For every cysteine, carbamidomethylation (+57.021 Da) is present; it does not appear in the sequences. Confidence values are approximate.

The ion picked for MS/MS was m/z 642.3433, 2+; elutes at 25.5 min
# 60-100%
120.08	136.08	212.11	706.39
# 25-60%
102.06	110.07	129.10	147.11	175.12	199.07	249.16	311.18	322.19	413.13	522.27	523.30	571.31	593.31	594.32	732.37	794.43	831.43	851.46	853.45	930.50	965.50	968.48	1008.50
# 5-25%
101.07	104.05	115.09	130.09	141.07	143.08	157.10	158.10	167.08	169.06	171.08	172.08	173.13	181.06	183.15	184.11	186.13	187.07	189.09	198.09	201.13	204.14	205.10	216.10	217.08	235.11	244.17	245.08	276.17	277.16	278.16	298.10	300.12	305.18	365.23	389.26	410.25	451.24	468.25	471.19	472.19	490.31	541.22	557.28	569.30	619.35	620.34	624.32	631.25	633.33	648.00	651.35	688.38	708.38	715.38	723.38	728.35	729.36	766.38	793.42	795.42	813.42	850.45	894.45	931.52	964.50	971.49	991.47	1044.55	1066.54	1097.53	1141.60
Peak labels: y1+ +K at 147.11, y2+ +G at 204.14, y3+ +T at 305.18, y4+ +Y at 468.25, y5+ +T at 569.30, y6+ +Y at 732.37, y7+ +V at 831.43, y8+ +V at 930.50, y9+ +N at 1044.55, y10+ +P at 1141.60, y10++ at 571.31, b2+ +AA at 143.08, b7+ at 715.38, y1-H2O+ at 129.10, y1-NH3+ at 130.09, y2-H2O+ at 186.13, y7-H2O+ at 813.42, a2+ at 115.09, precursor-H2O++ at 633.33, internal-PNV at 311.18, internal-PNVV at 410.25, immonium Y at 136.08
ID: AAPNVVYTYTGK
Conf.: high
PTMs: none; Error: +12.7 ppm; Protein's organism: Homo sapiens; Observed mass: 1282.672 Da; Residues the ladder does not order: none

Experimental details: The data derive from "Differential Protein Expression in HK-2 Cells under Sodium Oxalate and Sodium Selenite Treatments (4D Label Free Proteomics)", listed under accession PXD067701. The sample comes from Homo sapiens. Protein cleavage by trypsin. Spectra were acquired by HCD fragmentation; the instrument was Q Exactive.